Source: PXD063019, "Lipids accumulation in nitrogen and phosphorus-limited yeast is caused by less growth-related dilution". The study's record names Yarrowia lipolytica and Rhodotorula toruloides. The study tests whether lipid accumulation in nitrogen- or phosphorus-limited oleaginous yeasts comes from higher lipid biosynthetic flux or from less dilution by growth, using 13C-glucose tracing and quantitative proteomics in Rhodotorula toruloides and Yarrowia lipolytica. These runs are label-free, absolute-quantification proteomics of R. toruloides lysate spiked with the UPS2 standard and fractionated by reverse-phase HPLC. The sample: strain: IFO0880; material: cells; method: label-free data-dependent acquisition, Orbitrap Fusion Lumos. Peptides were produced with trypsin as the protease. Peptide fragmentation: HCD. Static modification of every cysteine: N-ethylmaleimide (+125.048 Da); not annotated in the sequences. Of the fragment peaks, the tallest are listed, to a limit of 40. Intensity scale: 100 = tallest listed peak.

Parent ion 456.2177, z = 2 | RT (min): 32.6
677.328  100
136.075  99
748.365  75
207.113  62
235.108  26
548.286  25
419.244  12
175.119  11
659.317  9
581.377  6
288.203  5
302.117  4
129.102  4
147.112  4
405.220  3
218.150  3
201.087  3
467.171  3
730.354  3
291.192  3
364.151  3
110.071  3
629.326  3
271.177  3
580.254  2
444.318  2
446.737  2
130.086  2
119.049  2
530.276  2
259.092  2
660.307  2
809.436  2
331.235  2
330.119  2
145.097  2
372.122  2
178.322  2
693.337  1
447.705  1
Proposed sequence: YAEEMIR, probability 0.99
Modifications: none
Monoisotopic mass: 910.4219 Da
Error: -1.1 ppm
Backbone bonds with an ion: 6 of 6
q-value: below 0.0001
Neutral mass: 910.421 Da
Termini: one end was not made by the enzyme
Order taken from the database: none
Marked peaks:
677.328  100 [y5]
136.075  99 [imm Y]
748.365  75 [y6]
207.113  62 [a2]
235.108  26 [b2]
548.286  25 [y4]
419.244  12 [y3]
175.119  11 [y1]
659.317  9 [y5-18]
581.377  6 [unassigned]
288.203  5 [y2]
302.117  4 [unassigned]
129.102  4 [unassigned]
147.112  4 [unassigned]
405.220  3 [unassigned]
218.150  3 [unassigned]
201.087  3 [int AE]
467.171  3 [unassigned]
730.354  3 [y6-18]
291.192  3 [unassigned]
364.151  3 [b3]
110.071  3 [unassigned]
629.326  3 [unassigned]
271.177  3 [y2-17]
580.254  2 [unassigned]
444.318  2 [unassigned]
446.737  2 [unassigned]
130.086  2 [unassigned]
119.049  2 [unassigned]
530.276  2 [y4-18]
259.092  2 [int EE]
660.307  2 [y5-17]
809.436  2 [unassigned]
331.235  2 [unassigned]
330.119  2 [unassigned]
145.097  2 [unassigned]
372.122  2 [unassigned]
178.322  2 [unassigned]
693.337  1 [unassigned]
447.705  1 [precursor-17(2+)]